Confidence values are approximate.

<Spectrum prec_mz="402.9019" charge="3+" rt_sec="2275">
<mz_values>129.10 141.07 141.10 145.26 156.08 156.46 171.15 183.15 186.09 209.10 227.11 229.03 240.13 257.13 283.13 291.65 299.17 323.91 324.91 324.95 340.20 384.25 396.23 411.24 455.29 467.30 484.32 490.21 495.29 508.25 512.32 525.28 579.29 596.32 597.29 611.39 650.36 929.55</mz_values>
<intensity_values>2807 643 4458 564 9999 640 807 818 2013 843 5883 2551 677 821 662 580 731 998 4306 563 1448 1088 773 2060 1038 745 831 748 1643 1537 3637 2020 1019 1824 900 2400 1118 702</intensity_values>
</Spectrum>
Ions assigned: y1 at 156.08, y2 at 227.11, y3 at 340.20, y4 at 411.24, y5 at 525.28, y6 at 596.32, b3 at 384.25, b4 at 455.29, b5 at 512.32, b6 at 611.39, y2-H2O at 209.10, y5-NH3 at 508.25, y6-NH3 at 579.29, b5-NH3 at 495.29, a5 at 484.32, int. AN at 186.09, int. ANA at 257.13
Peptide: [+57.0215]-KVVAGVANALAH
Match probability: 60%

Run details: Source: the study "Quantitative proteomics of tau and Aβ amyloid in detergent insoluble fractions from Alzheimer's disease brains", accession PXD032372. The specimen is from Homo sapiens. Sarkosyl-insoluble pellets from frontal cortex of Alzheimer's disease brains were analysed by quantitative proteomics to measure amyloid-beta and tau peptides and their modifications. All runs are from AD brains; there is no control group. Conditions of this sample: material: frontal cortex; clinical group: Alzheimer's disease. Digestion was done with Lys-N. The mass spectrometer used was Orbitrap Eclipse, with HCD as the fragmentation method.